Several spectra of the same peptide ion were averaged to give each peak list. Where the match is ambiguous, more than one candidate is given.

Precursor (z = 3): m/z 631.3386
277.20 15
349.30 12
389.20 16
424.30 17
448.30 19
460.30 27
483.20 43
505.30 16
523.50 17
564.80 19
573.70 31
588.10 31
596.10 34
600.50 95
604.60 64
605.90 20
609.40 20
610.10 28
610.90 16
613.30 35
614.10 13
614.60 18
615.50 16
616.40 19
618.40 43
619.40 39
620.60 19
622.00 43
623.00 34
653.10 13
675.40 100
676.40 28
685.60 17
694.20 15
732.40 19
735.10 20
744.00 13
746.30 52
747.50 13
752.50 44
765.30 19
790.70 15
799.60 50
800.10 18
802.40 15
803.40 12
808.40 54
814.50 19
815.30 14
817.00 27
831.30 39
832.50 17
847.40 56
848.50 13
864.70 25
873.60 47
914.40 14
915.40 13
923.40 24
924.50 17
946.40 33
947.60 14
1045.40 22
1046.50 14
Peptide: LYEVLNVDVTASQAELK (prob. 99%)
Formula: C84H138N20O29
Theoretical neutral mass: 1890.9939 Da
Bonds covered: 14 of 16
Protein match: Mitochondrial protein import protein mas5 (mas5, O74752)
Position in protein: 7-23
Protein's organism: Schizosaccharomyces pombe
Assigned peaks: 675.40 = y_6; 847.40 = y_8; 808.40 = y_15(2+); 746.30 = y_7; 873.60 = b_16(2+); 752.50 = b_14(2+); 618.40 = b_5; 831.30 = b_7; 946.40 = y_9 or b_8; 573.70 = b_10(2+); 588.10 = y_5; 676.40 = y_6 M+1; 817.00 = b_15(2+); 460.30 = y_4; 1045.40 = b_9; 609.40 = b_11(2+); 732.40 = b_6; 424.30 = y_8(2+); 523.50 = b_9(2+); 389.20 = y_3; 505.30 = b_4; 277.20 = b_2; 694.20 = y_13(2+); 1046.50 = b_9 M+1; 653.10 = b_12(2+); 848.50 = y_8 M+1; 744.00 = y_14(2+)

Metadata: Biological source: Schizosaccharomyces pombe. These are CID spectra. Expect fragment mass errors of up to 0.5 m/z.